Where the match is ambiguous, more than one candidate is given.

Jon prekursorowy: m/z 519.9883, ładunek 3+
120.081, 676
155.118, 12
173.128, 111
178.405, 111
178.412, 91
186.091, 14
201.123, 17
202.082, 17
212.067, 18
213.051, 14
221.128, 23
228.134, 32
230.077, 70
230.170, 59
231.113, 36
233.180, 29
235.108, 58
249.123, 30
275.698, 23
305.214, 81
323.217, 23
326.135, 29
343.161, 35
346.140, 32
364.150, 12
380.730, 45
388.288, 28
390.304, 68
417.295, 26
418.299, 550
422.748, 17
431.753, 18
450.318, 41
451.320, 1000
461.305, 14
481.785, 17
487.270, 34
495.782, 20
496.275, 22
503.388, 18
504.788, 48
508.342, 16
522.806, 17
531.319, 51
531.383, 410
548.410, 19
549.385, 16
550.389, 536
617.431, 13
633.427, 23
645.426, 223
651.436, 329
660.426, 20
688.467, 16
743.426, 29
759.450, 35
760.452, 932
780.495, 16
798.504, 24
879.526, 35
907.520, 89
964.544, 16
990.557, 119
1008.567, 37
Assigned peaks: immonium F = 120.081, int. TV-CO = 173.128, int. TV = 201.123, int. ND-CO = 202.082, int. FT-CO = 221.128, int. IN = 228.134, int. ND = 230.077, int. FT-H2O = 231.113, int. FT = 249.123, y2 2+ = 275.698, intact tag = 305.214, int. IND = 343.161, int. DFT-H2O = 346.140, int. DFT = 364.150, a1 = 390.304, b1 = 418.299, y1 = 451.320, a2 = 503.388, b2 = 531.383, y2 = 550.389, a3 = 617.431, y3-H2O = 633.427, b3 = 645.426, y3 = 651.436, b4-NH3 = 743.426, b4 = 760.452, y4-H2O = 780.495, y4 = 798.504, a5 = 879.526, b5 = 907.520, b6-H2O = 990.557, b6 = 1008.567
Rank 1: [TMTpro]-LINDFTVK[TMTpro] - 99%
Chemical formula: C60[13C]14H122N12[15N]4O19
Precursor mass error: +0.5 ppm
Source protein: C-terminal-binding protein 1 (CTBP1, Q13363)
Termini: one end was not made by the enzyme
Residues whose order the peaks leave open: none

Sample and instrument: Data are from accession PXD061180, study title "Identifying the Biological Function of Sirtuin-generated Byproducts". Taxonomy: Homo sapiens. Digestion: trypsin. Fragmentation was carried out by HCD, with Orbitrap Fusion Lumos as the instrument.